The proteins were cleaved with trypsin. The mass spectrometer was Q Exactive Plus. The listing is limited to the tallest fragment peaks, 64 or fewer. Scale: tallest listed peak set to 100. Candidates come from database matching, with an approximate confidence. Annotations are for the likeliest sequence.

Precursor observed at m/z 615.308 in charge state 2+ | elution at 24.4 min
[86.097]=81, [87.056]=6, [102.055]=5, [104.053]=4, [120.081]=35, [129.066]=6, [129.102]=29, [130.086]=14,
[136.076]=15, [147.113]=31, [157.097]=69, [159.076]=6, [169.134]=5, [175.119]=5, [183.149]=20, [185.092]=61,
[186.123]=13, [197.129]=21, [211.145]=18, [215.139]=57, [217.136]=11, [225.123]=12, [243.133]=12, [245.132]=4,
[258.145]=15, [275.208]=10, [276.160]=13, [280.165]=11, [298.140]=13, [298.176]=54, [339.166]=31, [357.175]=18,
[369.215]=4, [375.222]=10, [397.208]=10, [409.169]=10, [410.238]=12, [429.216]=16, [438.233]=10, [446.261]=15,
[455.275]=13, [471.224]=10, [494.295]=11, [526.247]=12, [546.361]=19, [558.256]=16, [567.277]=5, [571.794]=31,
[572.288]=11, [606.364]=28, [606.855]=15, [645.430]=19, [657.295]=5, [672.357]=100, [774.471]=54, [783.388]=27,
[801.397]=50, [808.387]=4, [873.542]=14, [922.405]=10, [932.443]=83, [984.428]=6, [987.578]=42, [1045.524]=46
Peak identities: 147.113 y1+, 375.222 y3+, 446.261 y4+, 672.357 y6+, 801.397 y7+, 932.443 y8+, 1045.524 y9+, 571.794 y10++, 185.092 b2+, 298.176 b3+, 429.216 b4+, 558.256 b5+, 129.102 y1-H2O+, 130.086 y1-NH3+, 258.145 y2-H2O+, 783.388 y7-H2O+, 280.165 b3-H2O+, 157.097 a2+, 183.149 internal PL-CO, 211.145 internal PL, 217.136 internal LM-CO, 245.132 internal LM, 298.140 internal PEA, 397.208 internal PEAV, 471.224 internal PLME, 526.247 internal PEAVE, 86.097 immonium L/I, 102.055 immonium E, 104.053 immonium M
Top candidate: SPLMEPEAVEK [high]
PTMs: none; Calculated mass: 1228.6009 Da; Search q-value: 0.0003